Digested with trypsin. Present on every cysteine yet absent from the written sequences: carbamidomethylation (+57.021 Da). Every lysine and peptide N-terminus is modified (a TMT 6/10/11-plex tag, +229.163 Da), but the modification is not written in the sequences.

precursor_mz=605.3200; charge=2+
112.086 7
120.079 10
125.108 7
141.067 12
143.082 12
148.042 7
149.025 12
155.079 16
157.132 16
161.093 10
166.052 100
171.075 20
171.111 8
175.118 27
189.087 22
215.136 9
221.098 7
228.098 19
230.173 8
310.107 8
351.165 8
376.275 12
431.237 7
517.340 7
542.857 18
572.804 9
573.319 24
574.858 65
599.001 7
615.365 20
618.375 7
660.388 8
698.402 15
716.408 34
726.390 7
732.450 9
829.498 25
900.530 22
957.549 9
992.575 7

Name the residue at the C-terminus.
Methionine, symbol M.

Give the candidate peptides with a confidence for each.
GASVATIAGSM(ox)
Est. probability: 0.99

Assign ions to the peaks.
ion	m/z
y1	166.05
b6	716.41
b7	829.50
p-CH4SO(2+)	573.32
b8	900.53
y2-CH4SO	189.09
b5	615.37
b6-H2O	698.40
b9	957.55
y3	310.11
y1-H2O	148.04

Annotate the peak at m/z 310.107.
Identity of m/z 310.107: y3 - the last 3 residues (GSM), charge 1+.

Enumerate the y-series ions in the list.
y1 and y3.